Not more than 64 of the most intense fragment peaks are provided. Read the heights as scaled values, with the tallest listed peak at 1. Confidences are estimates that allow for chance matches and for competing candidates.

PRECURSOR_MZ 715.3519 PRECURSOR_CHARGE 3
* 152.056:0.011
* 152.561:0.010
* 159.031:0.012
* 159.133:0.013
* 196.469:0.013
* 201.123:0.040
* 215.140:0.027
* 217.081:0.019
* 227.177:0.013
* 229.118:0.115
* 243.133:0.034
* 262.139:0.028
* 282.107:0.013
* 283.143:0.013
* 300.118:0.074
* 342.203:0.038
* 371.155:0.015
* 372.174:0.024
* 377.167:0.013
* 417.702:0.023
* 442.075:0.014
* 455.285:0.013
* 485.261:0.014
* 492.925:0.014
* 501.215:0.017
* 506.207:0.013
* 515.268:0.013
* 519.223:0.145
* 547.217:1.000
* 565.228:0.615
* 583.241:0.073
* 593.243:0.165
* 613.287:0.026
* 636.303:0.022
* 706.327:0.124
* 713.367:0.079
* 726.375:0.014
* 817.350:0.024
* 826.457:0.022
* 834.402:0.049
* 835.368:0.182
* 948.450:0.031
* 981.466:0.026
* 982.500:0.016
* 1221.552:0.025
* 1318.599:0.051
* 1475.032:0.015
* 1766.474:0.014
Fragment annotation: 835.368 [y7], 593.243 [y5], 706.327 [y6], 229.118 [b2], 713.367 [b6], 300.118 [PSD internal], 1318.599 [y12], 201.123 [a2], 342.203 [b3], 948.450 [y8], 262.139 [y2], 1221.552 [y11], 372.174 [IEE internal], 817.350 [y7-H2O], 826.457 [b7], 371.155 [PSDA internal], 485.261 [ELIE internal], 377.167 [y3], 282.107 [PSD-H2O internal], 506.207 [y4], 455.285 [b4]
Peptide call: VELIEELPSDALEISEDDK (99%)
Intensity explained: 33%
Bonds covered: 13 of 18
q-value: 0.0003
From protein: RRM domain-containing protein (hrpu-2, G4SPY0)
Position in protein: 142-160
Neutral mass: 2143.034 Da
Stretches of unproven order: V1-E2, S9-A11, D18-K19

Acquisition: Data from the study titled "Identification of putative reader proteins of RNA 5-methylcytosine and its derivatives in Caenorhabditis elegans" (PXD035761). Sample species: Caenorhabditis elegans. RNA pulldown study to find proteins that read 5-methylcytosine (m5C) and its oxidised derivatives (hm5C, hm5Cm, f5C) in C. elegans. Biotinylated RNA baits carrying modified cytosines in single-strand, double-strand and loop contexts were incubated with whole-worm lysates from gravid adults, with beads-only and unmodified-C baits as controls, in biological triplicate. Sample details: material: whole worm lysate, RNA bait pulldown; time: gravid adult; medium: NGM plates with E. coli HB101. The digestion used trypsin. MS instrument: Q Exactive. Fragments with a clear isotope pattern were recalculated as singly charged ions.